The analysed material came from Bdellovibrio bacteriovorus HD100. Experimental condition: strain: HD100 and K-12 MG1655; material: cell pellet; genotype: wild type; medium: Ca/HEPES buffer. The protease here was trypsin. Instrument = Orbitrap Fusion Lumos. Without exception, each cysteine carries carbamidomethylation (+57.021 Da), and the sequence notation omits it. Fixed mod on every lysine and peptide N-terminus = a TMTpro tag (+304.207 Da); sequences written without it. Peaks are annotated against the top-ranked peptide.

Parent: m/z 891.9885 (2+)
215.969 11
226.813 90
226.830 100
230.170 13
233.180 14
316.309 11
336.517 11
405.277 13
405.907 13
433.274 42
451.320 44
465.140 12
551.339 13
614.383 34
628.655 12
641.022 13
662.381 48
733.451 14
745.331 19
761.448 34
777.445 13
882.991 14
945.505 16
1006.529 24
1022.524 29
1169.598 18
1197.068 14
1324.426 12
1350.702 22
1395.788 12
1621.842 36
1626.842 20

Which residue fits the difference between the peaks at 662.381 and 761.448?
Gap: 99.067 | Match: valine (V) | Residue mass: 99.068

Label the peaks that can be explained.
{"451.32": "y1 +K", "614.38": "y2 +Y", "777.45": "y3 +Y", "1022.52": "y5 +MN", "1350.70": "y8 +TQV", "433.27": "b1 +Q", "662.38": "b3 +TQ", "761.45": "b4 +V", "1006.53": "b6 +MN", "1169.60": "b7 +Y", "405.28": "a1", "733.45": "a4", "882.99": "precursor-H2O(2+)"}

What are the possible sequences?
QTQVMNYYK (secure, 99%)

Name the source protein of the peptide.
Probable zinc proteinase (pepR, Q6MMS1), residues 171 to 179.

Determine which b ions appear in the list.
b1, b3, b4, b6 and b7.